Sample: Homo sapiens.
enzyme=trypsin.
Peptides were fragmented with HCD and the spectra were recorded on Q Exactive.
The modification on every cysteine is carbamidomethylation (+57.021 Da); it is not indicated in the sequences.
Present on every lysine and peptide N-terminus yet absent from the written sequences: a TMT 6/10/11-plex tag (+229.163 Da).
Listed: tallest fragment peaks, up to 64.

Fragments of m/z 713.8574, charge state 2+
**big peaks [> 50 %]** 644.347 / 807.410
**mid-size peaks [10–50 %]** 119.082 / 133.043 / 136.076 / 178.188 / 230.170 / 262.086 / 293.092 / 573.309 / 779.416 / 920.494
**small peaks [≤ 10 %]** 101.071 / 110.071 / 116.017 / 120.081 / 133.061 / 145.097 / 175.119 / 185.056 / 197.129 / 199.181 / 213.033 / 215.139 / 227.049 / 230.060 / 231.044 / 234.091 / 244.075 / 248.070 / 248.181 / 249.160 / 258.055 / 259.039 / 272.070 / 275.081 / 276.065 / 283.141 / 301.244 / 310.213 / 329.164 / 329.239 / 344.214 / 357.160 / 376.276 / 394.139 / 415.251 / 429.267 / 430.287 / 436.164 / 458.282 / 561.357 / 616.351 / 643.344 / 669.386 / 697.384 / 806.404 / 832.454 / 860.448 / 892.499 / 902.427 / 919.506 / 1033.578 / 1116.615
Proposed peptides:
- VEDAYILTCN (confident, 99%)
PTMs: only the fixed ones | Calculated monoisotopic mass: 1425.7013 Da | Error: -0.7 ppm | Protein match: T-complex protein 1 subunit zeta (CCT6A, P40227) | Protein positions: 225-234 | Protein's organism: Homo sapiens
Assigned peaks: 133.061 is y1 +N, 293.092 is y2 +C, 394.139 is y3 +T, 329.239 is b1 +V, 458.282 is b2 +E, 573.309 is b3 +D, 644.347 is b4 +A, 807.410 is b5 +Y, 920.494 is b6 +I, 1033.578 is b7 +L, 275.081 is y2-H2O, 276.065 is y2-NH3, 1116.615 is b8-H2O, 301.244 is a1, 430.287 is a2, 616.351 is a4, 779.416 is a5, 892.499 is a6, 197.129 is internal LT-H2O, 215.139 is internal LT, 234.091 is internal TC-CO, 244.075 is internal TC-H2O, 262.086 is internal TC, 133.043 is C(cam) immonium, 136.076 is Y immonium, 230.170 is intact tag